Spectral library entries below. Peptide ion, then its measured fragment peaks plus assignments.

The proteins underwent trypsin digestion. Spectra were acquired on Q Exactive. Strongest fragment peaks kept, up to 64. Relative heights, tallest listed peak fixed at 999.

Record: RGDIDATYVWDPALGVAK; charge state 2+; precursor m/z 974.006
```text
136.08  112 <immonium Y>
141.10  36 <int PA-CO>
147.11  156 <y1>
159.09  88 <immonium W>
169.10  106 <int PA>
171.11  37 <int LG>
175.12  120
197.13  32
199.18  42
200.14  80 <y2-H2O>
201.12  34 <y2-NH3>
218.15  263 <y2>
226.12  157
227.18  33
228.13  64 <int GVA>
282.18  43 <int PAL>
284.12  41 <int DPA>
317.22  71 <y3>
325.18  108
329.15  116 <b3>
339.20  135 <int PALG>
374.24  223 <y4>
410.27  95
438.27  102 <int PALGV>
487.32  135 <y5>
509.31  56 <int PALGVA>
557.27  333 <b5>
655.41  659 <y7>
695.32  95 <b12(2+)>
729.35  31 <b7>
816.38  42
823.44  127
823.94  143
824.43  40
827.43  67
843.42  38
860.13  37
889.50  40
892.40  85 <b8>
900.54  70
942.98  74
963.49  86 <a9>
965.48  84 <prec-NH3(2+)>
991.49  266 <b9>
1059.60  81
1060.59  38
1174.63  93
1177.56  190 <b10>
1221.60  33
1246.66  133
1258.69  60
1261.62  41
1271.73  36
1275.56  91 <b11-NH3>
1276.59  32
1292.59  999 <b11>
1383.66  32
1432.68  35 <a13>
1460.68  168 <b13>
1461.66  124
1573.76  60 <b14>
1630.75  77
1729.83  34 <b16>
1730.85  42
```
Posterior probability: 99%

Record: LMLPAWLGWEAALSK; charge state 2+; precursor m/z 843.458
```text
120.08  74
129.10  81 <y1-H2O>
130.09  42 <y1-NH3>
141.10  150 <int PA-CO>
147.11  82 <y1>
159.09  355 <immonium W>
169.10  301 <int PA>
169.13  484
171.11  35 <int LG>
175.12  52
183.15  72 <int LP-CO>
197.13  38
211.14  88 <int LP>
217.14  907 <a2>
234.14  205 <y2>
244.11  47 <int GW>
245.13  999 <b2>
258.12  23 <int AW>
272.18  74
282.18  106 <int LPA>
302.06  66
339.20  40
347.23  146 <y3>
355.18  511 <int PAW>
358.22  72 <b3>
373.10  78
373.15  43 <int GWE>
418.27  122 <y4>
440.26  174
444.19  55 <int GWEA>
468.26  274 <int LPAW>
486.18  59
489.30  189 <y5>
497.29  44
512.24  31
515.22  99
525.28  86 <int PAWLG>
581.34  46
599.30  58
600.31  67
618.35  151 <y6>
628.31  132
664.86  194 <y12(2+)>
684.38  41
711.36  82 <int PAWLGW>
712.39  71 <b6>
715.35  41
721.39  47 <y13(2+)>
721.90  51 <y13(2+) M+1>
741.39  49
801.36  73
804.43  134 <y7>
814.39  52
840.40  79
861.45  723 <y8>
911.44  94
974.53  403 <y9>
982.47  133
1095.56  72
1160.61  282 <y10>
1231.65  192 <y11>
1268.68  35
1328.70  521 <y12>
1441.78  42 <y13>
```
Posterior probability: 99%

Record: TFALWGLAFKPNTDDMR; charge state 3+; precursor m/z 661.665
```text
143.12  105 <int GL-CO>
147.11  70
157.13  146 <int AL-CO>
158.09  60 <y1-NH3>
159.09  163 <immonium W>
171.11  131 <int GL>
175.12  143 <y1>
176.11  35
185.13  111 <int AL>
187.14  128
201.12  68
221.13  989 <a2>
233.16  62
242.15  220 <int GLA>
244.11  160 <int WG>
244.17  106
249.12  679 <b2>
260.20  82
276.17  140 <int FK>
286.14  55
306.16  691 <y2>
315.20  48
320.16  534 <b3>
357.19  116 <int LWG>
361.22  32
375.22  55
421.19  84 <y3>
428.23  108 <int ALWG>
488.73  83 <y8(2+)>
529.30  60
567.32  59
600.33  82
625.37  33
651.36  34
658.81  56
668.37  59
682.83  125 <y12(2+)>
696.37  339
729.38  92
732.34  33
751.30  33 <y6>
770.44  102
775.88  104 <y13(2+)>
776.37  152
781.45  57
788.41  70
788.91  104
800.42  87
809.45  215
831.33  59 <y7-NH3>
848.36  999 <y7>
862.45  67
867.94  60 <y15(2+)>
885.46  33
894.54  60
922.54  90
976.45  156 <y8>
1061.59  78
1069.56  75
1070.58  34
1123.51  172 <y9>
1194.56  137 <y10>
1196.57  68
1364.65  71 <y12>
```
Posterior probability: 99%

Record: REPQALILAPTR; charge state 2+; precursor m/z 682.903
```text
101.07  282 <immonium Q>
102.06  132 <immonium E>
110.07  770
112.09  161 <immonium R-NH3>
115.09  150
116.07  63
120.08  346
129.10  999
130.09  198
136.08  476
143.08  57
143.12  130
145.10  88
147.11  255
157.11  198 <y1-H2O>
157.13  115
158.09  100 <y1-NH3>
171.11  141
173.13  228
175.12  842 <y1>
185.09  58
185.13  118
185.16  236
187.11  63
187.15  121
197.13  123
197.17  62
199.11  110
199.18  63
200.14  114
201.09  61
201.12  353
213.16  134
215.14  414
226.12  145
228.14  60
230.11  64
233.13  132
241.13  328
243.13  418
269.13  179 <b2-NH3>
286.15  303 <b2>
314.17  208
336.16  108
348.19  58 <b6(2+)>
356.19  298 <y3-NH3>
373.22  115 <y3>
427.23  57 <y4-NH3>
612.39  60
660.90  110
673.35  62
674.39  718 <prec-NH3(2+)>
808.47  114 <b7>
915.48  151
921.55  112 <b8>
923.48  135
964.59  118 <y9-H2O>
979.49  120
986.53  59
992.59  272 <b9>
1051.52  57
1079.66  401 <y10>
1122.54  117
1208.70  113 <y11>
```
Posterior probability: 99%